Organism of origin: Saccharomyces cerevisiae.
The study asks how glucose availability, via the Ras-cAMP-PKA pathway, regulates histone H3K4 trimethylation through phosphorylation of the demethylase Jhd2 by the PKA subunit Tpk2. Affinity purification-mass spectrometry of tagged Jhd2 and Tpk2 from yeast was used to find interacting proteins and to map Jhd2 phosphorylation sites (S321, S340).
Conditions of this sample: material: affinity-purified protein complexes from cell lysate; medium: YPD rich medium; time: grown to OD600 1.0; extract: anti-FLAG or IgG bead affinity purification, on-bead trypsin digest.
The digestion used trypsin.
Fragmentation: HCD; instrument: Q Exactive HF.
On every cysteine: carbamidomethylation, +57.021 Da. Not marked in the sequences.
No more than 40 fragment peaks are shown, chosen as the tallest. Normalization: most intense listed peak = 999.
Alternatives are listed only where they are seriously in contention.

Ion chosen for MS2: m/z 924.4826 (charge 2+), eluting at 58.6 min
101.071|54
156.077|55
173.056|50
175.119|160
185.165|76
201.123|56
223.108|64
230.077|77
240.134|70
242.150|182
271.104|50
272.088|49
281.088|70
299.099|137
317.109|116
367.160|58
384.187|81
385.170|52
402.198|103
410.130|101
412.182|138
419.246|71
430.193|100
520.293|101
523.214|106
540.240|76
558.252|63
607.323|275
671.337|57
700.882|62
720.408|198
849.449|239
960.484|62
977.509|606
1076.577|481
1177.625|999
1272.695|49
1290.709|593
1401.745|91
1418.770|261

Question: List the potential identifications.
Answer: GDGSLQLTVQEISTMIR (prob. 0.99)

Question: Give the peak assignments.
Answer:
m/z 101.071: immonium Q
m/z 173.056: b2
m/z 175.119: y1
m/z 201.123: internal SL
m/z 230.077: b3
m/z 242.150: internal LQ
m/z 299.099: b4-18
m/z 317.109: b4
m/z 402.198: a5
m/z 412.182: b5-18
m/z 419.246: y3
m/z 430.193: b5
m/z 520.293: y4
m/z 540.240: b6-18
m/z 558.252: b6
m/z 607.323: y5
m/z 671.337: b7
m/z 700.882: y12-18(2+)
m/z 720.408: y6
m/z 849.449: y7
m/z 960.484: y8-17
m/z 977.509: y8
m/z 1076.577: y9
m/z 1177.625: y10
m/z 1272.695: y11-18
m/z 1290.709: y11
m/z 1401.745: y12-17
m/z 1418.770: y12

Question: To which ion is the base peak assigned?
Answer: The annotation at m/z 1177.625 is y10, which stands for the last 10 residues (TVQEISTMIR), charge 1+.

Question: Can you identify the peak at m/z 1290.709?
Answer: The ion y11 gives the peak at m/z 1290.709; it corresponds to the last 11 residues (LTVQEISTMIR), charge 1+.